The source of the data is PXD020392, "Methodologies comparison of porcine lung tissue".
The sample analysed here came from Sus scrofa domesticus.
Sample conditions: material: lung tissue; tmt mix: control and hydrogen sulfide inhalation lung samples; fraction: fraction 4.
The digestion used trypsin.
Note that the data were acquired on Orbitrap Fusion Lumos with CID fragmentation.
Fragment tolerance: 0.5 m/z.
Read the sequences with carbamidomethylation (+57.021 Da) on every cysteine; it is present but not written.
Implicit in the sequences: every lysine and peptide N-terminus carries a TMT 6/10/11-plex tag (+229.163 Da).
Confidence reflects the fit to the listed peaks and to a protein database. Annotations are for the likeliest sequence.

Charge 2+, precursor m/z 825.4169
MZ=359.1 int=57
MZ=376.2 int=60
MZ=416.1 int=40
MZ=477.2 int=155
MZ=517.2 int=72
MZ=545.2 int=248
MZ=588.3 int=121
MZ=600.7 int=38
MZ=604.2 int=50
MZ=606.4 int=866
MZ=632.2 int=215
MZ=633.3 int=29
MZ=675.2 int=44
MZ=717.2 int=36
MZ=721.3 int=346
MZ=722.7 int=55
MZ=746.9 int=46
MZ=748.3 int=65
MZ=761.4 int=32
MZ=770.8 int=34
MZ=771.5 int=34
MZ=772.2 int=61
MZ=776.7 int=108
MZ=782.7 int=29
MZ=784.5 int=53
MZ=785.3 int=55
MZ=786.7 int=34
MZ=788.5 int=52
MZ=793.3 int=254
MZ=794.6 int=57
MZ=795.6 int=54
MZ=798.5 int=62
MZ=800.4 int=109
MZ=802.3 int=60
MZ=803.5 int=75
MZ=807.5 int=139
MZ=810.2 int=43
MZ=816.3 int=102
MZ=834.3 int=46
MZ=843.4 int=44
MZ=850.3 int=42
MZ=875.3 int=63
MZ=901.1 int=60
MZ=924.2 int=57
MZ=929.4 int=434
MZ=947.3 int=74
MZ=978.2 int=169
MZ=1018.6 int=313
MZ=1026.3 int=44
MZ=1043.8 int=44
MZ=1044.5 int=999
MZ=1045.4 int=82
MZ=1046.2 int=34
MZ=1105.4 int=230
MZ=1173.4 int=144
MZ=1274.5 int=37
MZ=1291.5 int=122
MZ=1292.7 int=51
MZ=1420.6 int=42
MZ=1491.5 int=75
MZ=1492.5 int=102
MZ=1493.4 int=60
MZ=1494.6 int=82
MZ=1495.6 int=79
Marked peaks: {"y1": 376.2, "b2": 416.1, "y2": 477.2, "a3": 517.2, "b3": 545.2, "y3-H2O": 588.3, "a4": 604.2, "y3": 606.4, "b4": 632.2, "b4 iso1": 633.3, "y4": 721.3, "b6": 800.4, "p-H2O^2": 816.3, "b7": 929.4, "y7": 1018.6, "b8-H2O": 1026.3, "b8": 1044.5, "b8 iso1": 1045.4, "y8": 1105.4, "b9": 1173.4, "b10": 1274.5, "y10": 1291.5, "y10 iso1": 1292.7}
Top candidate: EGESPAEN[Deamidated]ETK
Est. probability: 99%
Precursor mass error: -0.3 ppm
Share of listed intensity explained: 65%
Backbone bonds with an ion: 9 of 10
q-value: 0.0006
Precursor neutral mass: 1648.819 Da
Residues the ladder does not order: P5-A6